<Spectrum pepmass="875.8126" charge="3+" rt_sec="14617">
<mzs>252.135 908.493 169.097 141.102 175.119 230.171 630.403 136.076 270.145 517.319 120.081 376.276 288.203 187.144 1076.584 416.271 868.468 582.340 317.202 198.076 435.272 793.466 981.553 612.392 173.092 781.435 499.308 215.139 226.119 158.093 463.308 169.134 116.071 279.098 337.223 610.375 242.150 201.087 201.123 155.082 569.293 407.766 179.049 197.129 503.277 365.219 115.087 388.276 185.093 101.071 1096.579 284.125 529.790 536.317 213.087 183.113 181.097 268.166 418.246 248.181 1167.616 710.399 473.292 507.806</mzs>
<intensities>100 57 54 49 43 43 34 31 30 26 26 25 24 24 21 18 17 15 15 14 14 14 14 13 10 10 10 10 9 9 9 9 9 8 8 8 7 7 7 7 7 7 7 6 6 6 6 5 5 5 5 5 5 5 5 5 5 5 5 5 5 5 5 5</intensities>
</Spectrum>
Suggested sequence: [TMT6plex]-SVTLYDPAPATLADLSAQFFLR [firm, 99%]
Elemental formula: C119[13C]4H190N27[15N]O35
Mass error: +4.1 ppm
Intensity explained: 83%
Cleavages seen: 17 of 21
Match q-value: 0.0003
Neutral mass: 2624.416 Da
Marked peaks: internal-PAT-H2O = 252.135; b6 = 908.493; internal-PA = 169.097; internal-PA-CO = 141.102; y1 = 175.119; whole tag = 230.171; b4 = 630.403; Imm-Y = 136.076; internal-PAT = 270.145; b3 = 517.319; Imm-F = 120.081; y2 = 288.203; internal-TL-CO = 187.144; b8 = 1076.584; b2 = 416.271; y7 = 868.468; y4 = 582.340; b1 = 317.202; y3 = 435.272; b5 = 793.466; y8 = 981.553; b4-H2O = 612.392; internal-AT = 173.092; y6 = 781.435; b3-H2O = 499.308; internal-TL = 215.139; y1-NH3 = 158.093; internal-YD = 279.098; internal-VT = 201.123; internal-AT-H2O = 155.082; internal-PATLAD = 569.293; internal-TL-H2O = 197.129; a2 = 388.276; internal-DP-CO = 185.093; Imm-Q = 101.071; y9 = 1096.579; internal-DPA = 284.125; internal-DP = 213.087; internal-VT-H2O = 183.113; y3-NH3 = 418.246; y10 = 1167.616; y5 = 710.399

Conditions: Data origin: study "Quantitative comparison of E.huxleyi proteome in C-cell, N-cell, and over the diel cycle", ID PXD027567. Sample: Emiliania huxleyi. The protein sample was treated with trypsin for digestion. Fragmentation was carried out by HCD, with Q Exactive HF as the instrument.